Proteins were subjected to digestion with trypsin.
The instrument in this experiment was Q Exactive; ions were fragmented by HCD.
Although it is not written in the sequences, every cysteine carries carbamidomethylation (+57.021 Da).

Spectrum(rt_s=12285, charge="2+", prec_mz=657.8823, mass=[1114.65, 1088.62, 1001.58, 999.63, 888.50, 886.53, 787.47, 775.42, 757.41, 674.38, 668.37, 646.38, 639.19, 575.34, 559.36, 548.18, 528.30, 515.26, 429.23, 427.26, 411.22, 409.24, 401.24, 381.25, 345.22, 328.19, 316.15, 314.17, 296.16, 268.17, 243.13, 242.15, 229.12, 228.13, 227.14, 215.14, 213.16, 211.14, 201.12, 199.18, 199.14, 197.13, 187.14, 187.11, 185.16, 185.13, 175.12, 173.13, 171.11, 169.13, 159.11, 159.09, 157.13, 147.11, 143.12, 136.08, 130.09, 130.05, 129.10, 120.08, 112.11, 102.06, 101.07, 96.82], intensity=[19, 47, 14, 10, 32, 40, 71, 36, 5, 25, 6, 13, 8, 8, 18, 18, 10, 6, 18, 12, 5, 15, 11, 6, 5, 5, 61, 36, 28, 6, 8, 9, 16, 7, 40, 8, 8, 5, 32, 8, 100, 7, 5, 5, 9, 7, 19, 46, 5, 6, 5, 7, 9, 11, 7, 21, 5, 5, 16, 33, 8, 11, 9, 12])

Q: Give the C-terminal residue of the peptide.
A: R, that is, arginine.

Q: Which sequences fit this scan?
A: SLDLVIDTIVAR (almost certain, 99%)

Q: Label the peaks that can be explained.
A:
y1 175.12
y3 345.22
y5 559.36
y6 674.38
y7 787.47
y8 886.53
y9 999.63
y10 1114.65
b2 201.12
b3 316.15
b4 429.23
b5 528.30
b4-H2O 411.22
a2 173.13
DLV internal 328.19

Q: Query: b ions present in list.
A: b2, b3, b4 and b5.

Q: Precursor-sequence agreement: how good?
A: The error is -4.1 ppm relative to the theoretical m/z of 657.8850.

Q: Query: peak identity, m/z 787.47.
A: The peak at m/z 787.47 is the ion y7, which here means the last 7 residues (IDTIVAR), charge 1+.